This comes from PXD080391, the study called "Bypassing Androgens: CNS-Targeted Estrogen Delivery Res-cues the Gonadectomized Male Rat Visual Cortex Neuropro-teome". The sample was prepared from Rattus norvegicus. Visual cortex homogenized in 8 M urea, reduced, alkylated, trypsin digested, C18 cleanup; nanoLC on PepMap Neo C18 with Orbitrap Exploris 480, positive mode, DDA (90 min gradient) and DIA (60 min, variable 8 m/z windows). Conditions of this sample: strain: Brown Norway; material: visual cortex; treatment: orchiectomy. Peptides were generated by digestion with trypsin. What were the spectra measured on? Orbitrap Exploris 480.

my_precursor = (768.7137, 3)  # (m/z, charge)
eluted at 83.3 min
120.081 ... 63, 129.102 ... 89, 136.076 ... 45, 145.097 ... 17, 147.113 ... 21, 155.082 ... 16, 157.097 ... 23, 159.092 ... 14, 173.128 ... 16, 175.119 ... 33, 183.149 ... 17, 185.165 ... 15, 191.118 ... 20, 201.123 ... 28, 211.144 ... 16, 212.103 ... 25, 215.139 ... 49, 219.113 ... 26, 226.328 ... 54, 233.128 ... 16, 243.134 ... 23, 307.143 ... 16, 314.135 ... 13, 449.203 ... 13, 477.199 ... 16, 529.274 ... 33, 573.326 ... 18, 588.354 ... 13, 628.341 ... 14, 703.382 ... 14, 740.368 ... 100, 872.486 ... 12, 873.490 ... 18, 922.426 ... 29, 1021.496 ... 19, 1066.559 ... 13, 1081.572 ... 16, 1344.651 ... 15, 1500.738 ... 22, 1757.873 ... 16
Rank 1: ATGGPYGSLGVDYEFEKLLC[Carbamidomethyl]K 90%
Modified residues: carbamidomethylation on C20 | Formula: C104H158N24O33S | Theoretical neutral mass: 2303.1144 Da | Bond coverage: 6 of 20 | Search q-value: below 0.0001 | Source protein: Heat shock 70 kDa protein 12A (Hspa12a, A0A8I6A691) | Measured neutral mass: 2303.119 Da | Residues whose order the peaks leave open: A1-Y6, G7-L9, G10-V11, D12-Y13, E14-L19
Peak identities: 120.081 imm. F, 129.102 y1-18, 136.076 imm. Y, 145.097 a2, 147.113 y1, 155.082 b2-18, 212.103 b3-18, 307.143 y2, 1066.559 y8, 1344.651 y10, 1500.738 y12, 1757.873 y15